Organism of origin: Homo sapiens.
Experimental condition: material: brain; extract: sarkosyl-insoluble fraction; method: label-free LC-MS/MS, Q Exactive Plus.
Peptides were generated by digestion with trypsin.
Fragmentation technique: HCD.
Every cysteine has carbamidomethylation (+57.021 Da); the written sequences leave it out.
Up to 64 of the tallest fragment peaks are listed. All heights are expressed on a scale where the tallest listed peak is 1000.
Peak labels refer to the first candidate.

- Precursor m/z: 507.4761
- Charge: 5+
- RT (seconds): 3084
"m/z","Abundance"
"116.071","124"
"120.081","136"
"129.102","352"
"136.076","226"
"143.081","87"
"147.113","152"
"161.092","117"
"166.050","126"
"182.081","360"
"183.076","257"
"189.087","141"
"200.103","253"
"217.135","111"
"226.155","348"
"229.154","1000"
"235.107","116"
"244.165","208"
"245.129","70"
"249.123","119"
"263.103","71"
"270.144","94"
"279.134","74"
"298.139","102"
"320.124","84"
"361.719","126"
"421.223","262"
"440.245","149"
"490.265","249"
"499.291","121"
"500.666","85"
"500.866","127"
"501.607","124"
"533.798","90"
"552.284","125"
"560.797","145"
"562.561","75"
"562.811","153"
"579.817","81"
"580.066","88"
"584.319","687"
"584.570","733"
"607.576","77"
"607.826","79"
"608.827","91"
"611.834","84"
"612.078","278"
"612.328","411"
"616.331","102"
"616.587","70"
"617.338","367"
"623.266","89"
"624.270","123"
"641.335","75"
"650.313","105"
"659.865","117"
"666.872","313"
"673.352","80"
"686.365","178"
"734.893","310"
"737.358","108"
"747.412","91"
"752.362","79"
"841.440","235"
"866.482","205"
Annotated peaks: y1 +K (147.113); y2 +P (244.165); y6 (616.331); y8 +PQ (841.440); y8++ (421.223); y10++ +PK (533.798); y13++ +FSA (686.365); y14++ +P (734.893); y14+++ (490.265); y17+++ +GPK (584.319); b2 +AQ (200.103); y1-H2O (129.102); y2-H2O (226.155); y11-NH3++ (560.797); b2-NH3 (183.076); F immonium (120.081)
Rank 1: AQSGPVRSGPKPFSAPKPQTSPSPK, probability 90%
Mods: none
Calculated monoisotopic mass: 2532.3449 Da
Precursor mass error: -0.3 ppm
Matched intensity: 34%
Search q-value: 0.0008
Source protein: Adenylyl cyclase-associated protein 1 (CAP1, Q01518)
Residues: 288-312
Species: Homo sapiens
Residues whose order the peaks leave open: A1-Q2, S3-S8, G9-K11, F13-A15, P16-K17, P18-Q19, T20-S23